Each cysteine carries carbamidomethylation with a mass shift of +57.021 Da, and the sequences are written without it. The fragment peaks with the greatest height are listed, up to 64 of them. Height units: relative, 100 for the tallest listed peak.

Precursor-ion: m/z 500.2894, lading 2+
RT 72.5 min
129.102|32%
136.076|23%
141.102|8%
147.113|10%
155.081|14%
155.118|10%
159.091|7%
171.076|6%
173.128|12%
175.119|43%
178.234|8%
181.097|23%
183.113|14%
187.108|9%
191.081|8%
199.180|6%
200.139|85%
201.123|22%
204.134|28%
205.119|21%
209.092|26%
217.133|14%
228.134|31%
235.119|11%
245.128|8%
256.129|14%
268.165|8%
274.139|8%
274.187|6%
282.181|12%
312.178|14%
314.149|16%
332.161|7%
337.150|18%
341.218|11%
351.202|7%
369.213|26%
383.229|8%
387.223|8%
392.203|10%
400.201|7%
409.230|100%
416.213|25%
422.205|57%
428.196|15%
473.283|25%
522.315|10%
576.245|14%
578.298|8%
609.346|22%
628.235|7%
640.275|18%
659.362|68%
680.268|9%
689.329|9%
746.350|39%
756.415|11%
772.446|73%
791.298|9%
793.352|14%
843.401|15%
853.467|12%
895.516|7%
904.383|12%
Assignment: NIIWANLR
Conf.: 0.95
Formula: C46H74N14O11; Precursor mass error: -1.9 ppm; Intensity explained: 28%; Bond coverage: 4 of 7; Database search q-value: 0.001; Protein match: Cartilage oligomeric matrix protein (COMP, P49747); Protein positions: 731-738; Organism: Homo sapiens; Measured neutral mass: 998.564 Da; Peptide ends: one end was not made by the enzyme; Residues whose order the peaks leave open: N1-I2, A5-L7
Ions assigned:
200.14,a2
772.45,y6
659.36,y5
175.12,y1
228.13,b2
473.28,y4
341.22,b3
159.09,imm W

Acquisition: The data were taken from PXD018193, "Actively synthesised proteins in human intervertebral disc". The biological source of the sample is Homo sapiens. Recorded for this sample: material: annulus fibrosus; treatment: ex vivo explant culture with heavy arginine and lysine in hypoxia (1% oxygen); time: 7 days; medium: arginine- and lysine-free alpha-MEM with 10% dialysed FBS, Arg6 and Lys4. Digestion protease: trypsin. Instrument: Orbitrap Fusion Lumos; fragmentation: HCD.